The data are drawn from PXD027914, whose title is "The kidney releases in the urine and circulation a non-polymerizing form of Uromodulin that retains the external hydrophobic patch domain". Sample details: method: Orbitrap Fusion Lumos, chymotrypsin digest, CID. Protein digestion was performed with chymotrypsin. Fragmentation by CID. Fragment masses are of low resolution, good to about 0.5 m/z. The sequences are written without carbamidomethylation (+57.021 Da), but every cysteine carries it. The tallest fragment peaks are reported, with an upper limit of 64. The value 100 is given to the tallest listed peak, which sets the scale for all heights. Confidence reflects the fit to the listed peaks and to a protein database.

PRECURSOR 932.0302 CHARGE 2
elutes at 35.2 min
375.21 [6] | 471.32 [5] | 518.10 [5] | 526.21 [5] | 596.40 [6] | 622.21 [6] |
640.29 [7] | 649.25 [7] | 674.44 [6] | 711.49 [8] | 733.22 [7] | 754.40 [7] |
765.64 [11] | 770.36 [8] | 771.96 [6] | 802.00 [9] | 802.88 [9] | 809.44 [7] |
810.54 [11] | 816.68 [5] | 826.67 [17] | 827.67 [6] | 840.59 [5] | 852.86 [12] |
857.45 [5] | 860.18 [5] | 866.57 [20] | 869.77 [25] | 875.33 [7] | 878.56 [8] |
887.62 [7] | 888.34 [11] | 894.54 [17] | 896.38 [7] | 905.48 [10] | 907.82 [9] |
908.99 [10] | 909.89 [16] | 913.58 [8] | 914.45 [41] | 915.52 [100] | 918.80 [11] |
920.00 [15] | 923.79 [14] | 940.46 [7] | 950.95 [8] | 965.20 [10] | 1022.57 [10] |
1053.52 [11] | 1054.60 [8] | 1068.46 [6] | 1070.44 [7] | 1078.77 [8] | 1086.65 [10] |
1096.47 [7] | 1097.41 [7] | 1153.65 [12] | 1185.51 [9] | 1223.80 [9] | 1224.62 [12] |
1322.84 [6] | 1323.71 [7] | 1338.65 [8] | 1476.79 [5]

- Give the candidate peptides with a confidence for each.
  LGANGKVAVIVSNDHAGKL
Certainty: 98%

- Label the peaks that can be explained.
  754.40 (y7+) | 940.46 (y9+) | 1053.52 (y10+) | 1322.84 (y13+) | 711.49 (b8+) | 810.54 (b9+) | 1022.57 (b11+) | 1338.65 (b14+) | 905.48 (b10-H2O+) | 866.57 (b18++ or y18-H2O++) | 1223.80 (y12+ or b13+) | 1054.60 (y10+ isotope)

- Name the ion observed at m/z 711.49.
  m/z 711.49 corresponds to b8+, i.e. the first 8 residues (LGANGKVA), charge 1+.

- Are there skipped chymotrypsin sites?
  1 (after L1).

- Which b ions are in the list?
  b8, b9, b11 and b14.

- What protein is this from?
  IgGFc-binding protein (FCGBP, Q9Y6R7), residues 5350 to 5368.